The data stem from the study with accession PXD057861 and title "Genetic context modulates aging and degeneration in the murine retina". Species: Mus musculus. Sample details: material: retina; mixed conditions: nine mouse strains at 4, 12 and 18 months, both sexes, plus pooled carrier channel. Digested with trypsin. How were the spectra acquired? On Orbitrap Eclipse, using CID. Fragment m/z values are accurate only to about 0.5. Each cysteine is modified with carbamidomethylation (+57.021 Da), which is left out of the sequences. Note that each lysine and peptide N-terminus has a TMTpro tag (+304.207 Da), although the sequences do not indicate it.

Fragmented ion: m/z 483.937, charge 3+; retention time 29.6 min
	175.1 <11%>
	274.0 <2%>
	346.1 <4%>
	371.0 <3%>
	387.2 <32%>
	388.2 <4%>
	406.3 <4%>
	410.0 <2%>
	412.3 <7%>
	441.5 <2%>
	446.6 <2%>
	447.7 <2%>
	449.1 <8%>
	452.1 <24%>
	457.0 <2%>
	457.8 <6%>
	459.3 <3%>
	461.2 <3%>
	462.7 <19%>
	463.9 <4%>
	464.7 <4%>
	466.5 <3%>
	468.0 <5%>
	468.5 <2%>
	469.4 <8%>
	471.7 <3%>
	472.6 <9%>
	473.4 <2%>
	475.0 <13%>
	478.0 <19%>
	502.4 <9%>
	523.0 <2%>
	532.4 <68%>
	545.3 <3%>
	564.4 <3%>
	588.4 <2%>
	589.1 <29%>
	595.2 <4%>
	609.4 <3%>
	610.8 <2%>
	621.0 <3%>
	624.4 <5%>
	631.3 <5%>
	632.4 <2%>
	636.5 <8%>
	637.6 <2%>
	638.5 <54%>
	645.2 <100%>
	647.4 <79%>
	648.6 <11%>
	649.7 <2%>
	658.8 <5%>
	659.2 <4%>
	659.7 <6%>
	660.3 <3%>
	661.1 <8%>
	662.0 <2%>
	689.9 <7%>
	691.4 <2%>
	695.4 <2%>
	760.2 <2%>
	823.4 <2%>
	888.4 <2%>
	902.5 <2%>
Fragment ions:
b6²⁺	532.4
b8²⁺	638.5
y3	387.2
b7²⁺	589.1
precursor-H2O³⁺	478.0
b5²⁺	475.0
y1	175.1
y4	502.4
y5	631.3
y3 13C	388.2
b1	406.3
y7	888.4
y5 13C	632.4
b3	691.4
Suggested sequence: TREQEDIVR
How sure: 99%
Chemical formula: C54[13C]7H105N17[15N]2O21; Calculated monoisotopic mass: 1448.7908 Da; Cleavages seen: 8 of 8; Observed mass: 1448.789 Da; Residues the ladder does not order: none